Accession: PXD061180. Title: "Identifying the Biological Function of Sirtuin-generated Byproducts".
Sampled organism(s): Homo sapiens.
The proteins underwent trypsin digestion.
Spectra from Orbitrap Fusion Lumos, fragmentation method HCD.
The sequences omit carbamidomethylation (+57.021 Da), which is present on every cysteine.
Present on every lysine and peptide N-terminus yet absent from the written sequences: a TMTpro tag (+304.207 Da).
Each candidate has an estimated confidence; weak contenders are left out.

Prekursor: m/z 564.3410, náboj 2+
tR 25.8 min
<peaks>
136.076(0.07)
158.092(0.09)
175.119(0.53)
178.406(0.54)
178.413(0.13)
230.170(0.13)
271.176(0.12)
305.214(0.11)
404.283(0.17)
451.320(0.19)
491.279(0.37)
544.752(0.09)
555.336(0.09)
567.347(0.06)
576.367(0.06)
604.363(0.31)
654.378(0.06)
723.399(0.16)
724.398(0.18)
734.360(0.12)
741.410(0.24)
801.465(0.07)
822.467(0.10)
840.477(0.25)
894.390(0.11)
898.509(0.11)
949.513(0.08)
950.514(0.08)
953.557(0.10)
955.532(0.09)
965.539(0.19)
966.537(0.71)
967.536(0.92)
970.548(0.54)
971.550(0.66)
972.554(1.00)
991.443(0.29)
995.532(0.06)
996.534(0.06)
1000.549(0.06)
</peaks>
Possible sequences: {"VYSSVLR": "high"}
Error: +0.3 ppm
Matched intensity: 25%
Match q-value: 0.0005
Taxon: Homo sapiens
Order not shown by the fragments: none
Annotation:
  136.076 imm(Y)
  158.092 y1-NH3
  175.119 y1
  271.176 y2-NH3
  305.214 tag ion
  404.283 b1
  555.336 p-H2O²⁺
  567.347 b2
  654.378 b3
  723.399 b4-H2O
  724.398 y6
  741.410 b4
  822.467 b5-H2O
  840.477 b5
  953.557 b6